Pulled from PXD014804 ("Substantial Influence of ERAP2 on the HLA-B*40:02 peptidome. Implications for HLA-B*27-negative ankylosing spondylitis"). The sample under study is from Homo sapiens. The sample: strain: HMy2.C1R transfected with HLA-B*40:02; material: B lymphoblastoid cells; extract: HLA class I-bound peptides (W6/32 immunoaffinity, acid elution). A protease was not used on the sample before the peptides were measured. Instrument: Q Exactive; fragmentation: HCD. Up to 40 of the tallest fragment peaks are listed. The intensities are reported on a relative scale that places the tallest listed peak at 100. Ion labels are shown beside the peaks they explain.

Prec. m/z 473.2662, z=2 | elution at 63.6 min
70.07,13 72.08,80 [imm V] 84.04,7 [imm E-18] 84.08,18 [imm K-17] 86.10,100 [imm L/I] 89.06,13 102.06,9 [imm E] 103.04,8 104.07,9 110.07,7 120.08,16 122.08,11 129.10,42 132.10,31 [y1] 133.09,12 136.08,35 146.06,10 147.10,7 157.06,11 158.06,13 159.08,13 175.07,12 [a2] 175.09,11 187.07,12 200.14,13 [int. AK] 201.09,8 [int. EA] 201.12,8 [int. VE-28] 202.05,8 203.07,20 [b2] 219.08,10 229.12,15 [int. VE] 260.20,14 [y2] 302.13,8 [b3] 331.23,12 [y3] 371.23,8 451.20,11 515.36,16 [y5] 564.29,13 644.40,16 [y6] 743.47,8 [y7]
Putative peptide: SDVEAIAKL
Estimated probability: 99%
Runners-up: n/a
Elemental formula: C41H72N10O15; Precursor error: -0.0 ppm; Bond coverage: 6 of 8; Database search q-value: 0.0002; Protein match: Cytochrome b-245 chaperone 1 (CYBC1, Q9BQA9); Species: Homo sapiens; Precursor neutral mass: 944.518 Da